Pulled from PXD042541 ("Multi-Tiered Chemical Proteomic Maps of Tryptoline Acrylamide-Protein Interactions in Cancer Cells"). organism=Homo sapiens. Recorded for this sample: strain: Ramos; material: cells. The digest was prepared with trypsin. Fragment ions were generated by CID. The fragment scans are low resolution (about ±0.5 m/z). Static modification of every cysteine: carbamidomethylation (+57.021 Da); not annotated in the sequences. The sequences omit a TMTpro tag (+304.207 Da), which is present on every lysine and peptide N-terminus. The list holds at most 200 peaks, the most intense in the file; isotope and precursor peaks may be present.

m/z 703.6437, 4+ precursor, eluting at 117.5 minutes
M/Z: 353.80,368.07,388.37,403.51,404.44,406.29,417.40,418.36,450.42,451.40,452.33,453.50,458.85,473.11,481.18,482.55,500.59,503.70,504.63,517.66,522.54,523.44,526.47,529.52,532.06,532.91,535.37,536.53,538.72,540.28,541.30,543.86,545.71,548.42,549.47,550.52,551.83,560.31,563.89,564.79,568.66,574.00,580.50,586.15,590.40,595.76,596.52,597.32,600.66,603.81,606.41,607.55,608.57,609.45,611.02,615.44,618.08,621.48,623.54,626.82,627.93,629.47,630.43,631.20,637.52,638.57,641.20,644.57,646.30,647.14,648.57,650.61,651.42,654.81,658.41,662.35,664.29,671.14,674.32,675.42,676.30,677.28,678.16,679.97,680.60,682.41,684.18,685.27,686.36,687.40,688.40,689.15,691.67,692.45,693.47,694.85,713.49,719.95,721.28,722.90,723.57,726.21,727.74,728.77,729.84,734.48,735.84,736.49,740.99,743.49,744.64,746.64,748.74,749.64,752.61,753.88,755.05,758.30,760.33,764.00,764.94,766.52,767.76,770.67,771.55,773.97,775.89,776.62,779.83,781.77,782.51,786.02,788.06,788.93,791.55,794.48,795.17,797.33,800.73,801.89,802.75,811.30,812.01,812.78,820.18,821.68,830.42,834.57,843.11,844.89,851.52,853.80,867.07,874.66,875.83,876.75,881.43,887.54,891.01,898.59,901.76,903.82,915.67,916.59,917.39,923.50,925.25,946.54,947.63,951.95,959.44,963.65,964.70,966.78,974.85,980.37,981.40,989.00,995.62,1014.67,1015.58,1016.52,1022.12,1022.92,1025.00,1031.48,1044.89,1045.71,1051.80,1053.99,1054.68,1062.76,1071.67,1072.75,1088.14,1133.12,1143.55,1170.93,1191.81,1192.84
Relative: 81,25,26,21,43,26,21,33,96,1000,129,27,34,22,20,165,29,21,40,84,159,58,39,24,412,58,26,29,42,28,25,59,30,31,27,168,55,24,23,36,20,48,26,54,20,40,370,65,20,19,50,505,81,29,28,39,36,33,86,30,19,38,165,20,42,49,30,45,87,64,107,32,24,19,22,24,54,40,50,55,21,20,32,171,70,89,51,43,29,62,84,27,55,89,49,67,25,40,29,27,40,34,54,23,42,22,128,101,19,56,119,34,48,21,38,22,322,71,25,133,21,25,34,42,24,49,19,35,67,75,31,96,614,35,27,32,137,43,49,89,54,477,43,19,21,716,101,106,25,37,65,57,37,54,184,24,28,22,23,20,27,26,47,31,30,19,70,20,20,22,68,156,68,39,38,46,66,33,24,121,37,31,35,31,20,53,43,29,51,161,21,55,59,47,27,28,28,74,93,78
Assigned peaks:
| m/z | ion |
|---|---|
| 404.44 | b1+ |
| 451.40 | y1+ |
| 452.33 | y1+ iso1 |
| 532.06 | b7++ |
| 550.52 | y2+ |
| 596.52 | b8++ |
| 607.55 | y3+ |
| 608.57 | y3+ iso1 |
| 630.43 | b3-H2O+ |
| 648.57 | b3+ |
| 811.30 | y14++ |
| 834.57 | b5+ |
| 875.83 | y15++ |
| 963.65 | b6+ |
| 964.70 | b6+ iso1 |
| 1053.99 | b18++ or y18++ |
| 1191.81 | b8+ |
| 1192.84 | b8+ iso1 |
Proposed sequence: VIMGEEVEPVGLM(+15.99)TGSGVVGVK (high)
Formula: C111[13C]14H213N25[15N]4O38S2 | Stretches of unproven order: I2-M3, G4-E5, P9-V19